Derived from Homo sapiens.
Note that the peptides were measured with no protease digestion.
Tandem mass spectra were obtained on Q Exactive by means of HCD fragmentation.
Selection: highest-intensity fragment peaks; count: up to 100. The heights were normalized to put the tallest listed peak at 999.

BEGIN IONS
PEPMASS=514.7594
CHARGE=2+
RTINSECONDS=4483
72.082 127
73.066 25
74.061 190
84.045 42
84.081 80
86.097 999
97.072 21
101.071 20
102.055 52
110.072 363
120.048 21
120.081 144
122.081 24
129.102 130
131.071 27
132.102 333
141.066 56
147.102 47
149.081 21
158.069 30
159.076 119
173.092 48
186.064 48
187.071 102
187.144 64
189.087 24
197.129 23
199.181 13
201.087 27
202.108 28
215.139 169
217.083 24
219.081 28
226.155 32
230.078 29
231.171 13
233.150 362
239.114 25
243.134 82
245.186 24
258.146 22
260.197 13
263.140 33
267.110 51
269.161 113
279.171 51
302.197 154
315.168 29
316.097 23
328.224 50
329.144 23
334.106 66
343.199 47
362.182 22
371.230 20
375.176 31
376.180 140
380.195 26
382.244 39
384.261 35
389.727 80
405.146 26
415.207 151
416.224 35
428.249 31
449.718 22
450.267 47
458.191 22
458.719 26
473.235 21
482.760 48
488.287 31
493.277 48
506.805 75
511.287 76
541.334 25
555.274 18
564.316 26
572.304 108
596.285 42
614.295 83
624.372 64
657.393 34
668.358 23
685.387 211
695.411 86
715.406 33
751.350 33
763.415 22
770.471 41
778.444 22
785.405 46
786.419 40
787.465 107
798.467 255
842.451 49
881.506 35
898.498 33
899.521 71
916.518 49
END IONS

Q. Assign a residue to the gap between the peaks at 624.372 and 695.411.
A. The peaks are 71.039 apart, matching alanine (A) with residue mass 71.037.

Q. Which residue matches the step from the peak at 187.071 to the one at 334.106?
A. Here the gap is 147.035, a match for methionine (M) with oxidation with its residue mass of 147.035.

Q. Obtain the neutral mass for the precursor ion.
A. 1027.504 Da, where the mass equals 2 times (m/z − 1.00728).

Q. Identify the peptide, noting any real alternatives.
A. GEM(ox)AIELHL [almost certain]

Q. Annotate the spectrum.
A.
84.045	imm(E-H2O)
86.097	imm(L/I)
102.055	imm(E)
110.072	imm(H)
132.102	y1
159.076	a2
187.071	b2
269.161	y2
316.097	b3-H2O
334.106	b3
362.182	int(ELH-H2O)
380.195	int(ELH)
382.244	y3
405.146	b4
482.760	parent-CH4SO²⁺
493.277	y4-H2O
511.287	y4
624.372	y5
695.411	y6
778.444	y7-CH4SO
842.451	y7